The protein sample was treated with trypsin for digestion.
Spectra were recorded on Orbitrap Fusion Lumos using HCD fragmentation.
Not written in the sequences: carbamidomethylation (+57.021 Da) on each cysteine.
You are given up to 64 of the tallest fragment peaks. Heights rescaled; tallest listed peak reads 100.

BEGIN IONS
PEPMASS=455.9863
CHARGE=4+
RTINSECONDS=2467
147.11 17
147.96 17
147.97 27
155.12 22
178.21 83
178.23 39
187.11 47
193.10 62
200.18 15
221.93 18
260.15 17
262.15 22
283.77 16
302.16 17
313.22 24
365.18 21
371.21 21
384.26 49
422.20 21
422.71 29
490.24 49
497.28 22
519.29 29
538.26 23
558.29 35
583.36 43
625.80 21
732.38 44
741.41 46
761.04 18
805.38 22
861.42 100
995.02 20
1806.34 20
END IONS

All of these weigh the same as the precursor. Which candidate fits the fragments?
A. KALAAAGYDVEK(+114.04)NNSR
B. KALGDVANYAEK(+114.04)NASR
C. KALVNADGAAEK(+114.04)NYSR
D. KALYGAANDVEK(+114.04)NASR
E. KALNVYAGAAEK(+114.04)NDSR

KALAAAGYDVEK(+114.04)NNSR, listed as A. The b and y ion matches total 8 for A, 2 for B, 2 for C, 2 for D and 2 for E.

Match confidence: 0.99
Labelled peaks:
y2	262.15
b3	313.22
b4	384.26
y6-H2O++	422.20
b9-NH3++	422.71
y4	490.24
y8++	538.26
b7	583.36
y5	732.38
y6	861.42